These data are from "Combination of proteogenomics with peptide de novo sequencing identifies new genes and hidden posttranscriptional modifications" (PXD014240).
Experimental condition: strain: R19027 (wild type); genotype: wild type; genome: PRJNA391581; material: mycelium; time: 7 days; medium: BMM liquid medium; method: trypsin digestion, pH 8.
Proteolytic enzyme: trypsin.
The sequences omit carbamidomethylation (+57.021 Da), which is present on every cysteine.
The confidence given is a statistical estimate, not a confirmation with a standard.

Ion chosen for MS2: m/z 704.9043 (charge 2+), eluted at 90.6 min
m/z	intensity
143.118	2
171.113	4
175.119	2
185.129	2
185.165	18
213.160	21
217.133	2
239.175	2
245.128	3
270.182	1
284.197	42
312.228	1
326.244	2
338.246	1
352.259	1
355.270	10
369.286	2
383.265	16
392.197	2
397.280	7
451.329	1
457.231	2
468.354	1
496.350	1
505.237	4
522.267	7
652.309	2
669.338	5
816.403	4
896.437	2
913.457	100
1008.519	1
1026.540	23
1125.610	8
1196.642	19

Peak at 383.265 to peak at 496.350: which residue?
The residue matching the gap of 113.085 is leucine or isoleucine (L/I), residue mass 113.084.

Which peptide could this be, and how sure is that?
  VIAVLPFFPYSR [99%]

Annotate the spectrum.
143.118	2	int(AV-CO)
171.113	4	int(AV)
175.119	2	y1
185.129	2	int(IA)
185.165	18	a2
213.160	21	b2
217.133	2	int(PF-CO)
239.175	2	unknown
245.128	3	int(PF)
270.182	1	unknown
284.197	42	b3
312.228	1	unknown
326.244	2	unknown
338.246	1	unknown
352.259	1	unknown
355.270	10	a4
369.286	2	unknown
383.265	16	b4
392.197	2	int(PFF)
397.280	7	int(IAVL)
451.329	1	unknown
457.231	2	y7 2+
468.354	1	a5
496.350	1	b5
505.237	4	y4-NH3
522.267	7	y4
652.309	2	y5-NH3
669.338	5	y5
816.403	4	y6
896.437	2	y7-NH3
913.457	100	y7
1008.519	1	unknown
1026.540	23	y8
1125.610	8	y9
1196.642	19	y10

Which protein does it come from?
ribose-phosphate diphosphokinase (SMACR_03966, A0A8S8ZYG5), residues 109 to 120.